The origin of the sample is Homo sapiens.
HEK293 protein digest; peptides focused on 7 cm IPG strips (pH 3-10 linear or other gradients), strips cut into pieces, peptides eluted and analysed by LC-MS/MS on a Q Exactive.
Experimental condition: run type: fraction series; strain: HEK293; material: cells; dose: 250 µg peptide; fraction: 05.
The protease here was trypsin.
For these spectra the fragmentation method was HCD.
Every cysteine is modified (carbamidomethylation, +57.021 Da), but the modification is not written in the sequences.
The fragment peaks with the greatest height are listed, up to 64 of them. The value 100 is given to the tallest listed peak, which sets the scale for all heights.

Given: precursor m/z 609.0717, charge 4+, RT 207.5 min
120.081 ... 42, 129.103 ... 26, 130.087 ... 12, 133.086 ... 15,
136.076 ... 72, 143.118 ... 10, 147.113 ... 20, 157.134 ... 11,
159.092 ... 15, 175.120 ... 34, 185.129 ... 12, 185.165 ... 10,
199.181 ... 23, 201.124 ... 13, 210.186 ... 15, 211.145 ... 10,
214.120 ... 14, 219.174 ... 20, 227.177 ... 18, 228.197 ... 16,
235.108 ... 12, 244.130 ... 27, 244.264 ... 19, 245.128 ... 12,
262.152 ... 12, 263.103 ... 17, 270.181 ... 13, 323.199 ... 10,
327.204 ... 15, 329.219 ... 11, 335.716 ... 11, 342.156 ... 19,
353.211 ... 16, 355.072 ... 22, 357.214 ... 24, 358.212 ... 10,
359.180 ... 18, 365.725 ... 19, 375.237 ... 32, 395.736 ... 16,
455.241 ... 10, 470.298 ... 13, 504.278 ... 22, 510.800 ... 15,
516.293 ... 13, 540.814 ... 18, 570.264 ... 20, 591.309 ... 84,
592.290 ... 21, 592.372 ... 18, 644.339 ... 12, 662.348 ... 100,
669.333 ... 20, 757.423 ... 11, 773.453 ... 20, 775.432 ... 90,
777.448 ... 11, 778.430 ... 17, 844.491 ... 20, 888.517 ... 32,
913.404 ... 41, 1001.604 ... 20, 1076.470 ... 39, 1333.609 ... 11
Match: GFHLDVEDYLSGVLILASELSR
Reliability: 0.99
Alternatives: nothing close
Precursor error: -0.4 ppm
Protein: Translin (TSN, Q15631)
Location: 132-153
Protein's organism: Homo sapiens
Peaks accounted for: {"immonium F": 120.081, "immonium Y": 136.076, "int LA-CO": 157.134, "y1": 175.120, "int LA": 185.129, "int LI-CO": 199.181, "int LS": 201.124, "int LI": 227.177, "y4-NH3^2": 244.130, "y2-NH3": 245.128, "y2": 262.152, "int GVL": 270.181, "b3": 342.156, "int LSGV": 357.214, "y3-NH3": 358.212, "y3": 375.237, "b4": 455.241, "y4": 504.278, "b5": 570.264, "y5": 591.309, "y6-H2O": 644.339, "y6": 662.348, "b6": 669.333, "y7-H2O": 757.423, "y7": 775.432, "y8": 888.517, "b8": 913.404, "y9": 1001.604, "b9": 1076.470, "b12": 1333.609}